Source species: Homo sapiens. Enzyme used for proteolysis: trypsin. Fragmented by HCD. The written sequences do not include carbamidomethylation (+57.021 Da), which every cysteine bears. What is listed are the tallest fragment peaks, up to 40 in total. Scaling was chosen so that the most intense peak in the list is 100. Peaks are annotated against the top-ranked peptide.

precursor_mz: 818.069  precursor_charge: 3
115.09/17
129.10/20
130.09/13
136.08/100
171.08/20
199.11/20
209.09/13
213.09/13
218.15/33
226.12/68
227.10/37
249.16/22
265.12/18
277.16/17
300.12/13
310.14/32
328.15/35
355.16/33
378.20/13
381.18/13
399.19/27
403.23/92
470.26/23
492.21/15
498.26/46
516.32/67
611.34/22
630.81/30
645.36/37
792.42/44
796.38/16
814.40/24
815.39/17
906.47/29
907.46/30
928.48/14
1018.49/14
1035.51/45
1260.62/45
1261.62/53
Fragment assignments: y2 (218.15), y4 (403.23), y5 (516.32), y6 (645.36), y7 (792.42), y8 (906.47), y9 (1035.51), y11 (1260.62), y11++ (630.81), b8 (815.39), b9 (928.48), y1-H2O (129.10), y1-NH3 (130.09), y9-NH3 (1018.49), b2-H2O (171.08), b3-H2O (300.12), internal TP (199.11), internal PQ (226.12), internal Q(+0.98)P (227.10), internal IY-CO (249.16), internal YT (265.12), internal IY (277.16), internal PET-H2O (310.14), internal PET (328.15), internal PQE (355.16), internal IYT (378.20), internal PETA (399.19), internal PETAV (498.26), internal PETAVI (611.34), Y immonium (136.08), y11 isotope (1261.62)
Peptide: TSQ(+0.98)PETAVIYTPQENFEIGQAK (85%); TSQPETAVIYTPQENFEIGQAK picked at isotope +1 (5%)
Chemical formula: C108H166N26O39
Theoretical neutral mass: 2451.1806 Da
Matched intensity: 87%
Backbone bonds with an ion: 10 of 21
From protein: Transketolase-like protein 2 (TKTL2, Q9H0I9)
Protein positions: 476-497
Order taken from the database: T1-V8, Y10-T11, P12-Q13, G19-Q20, A21-K22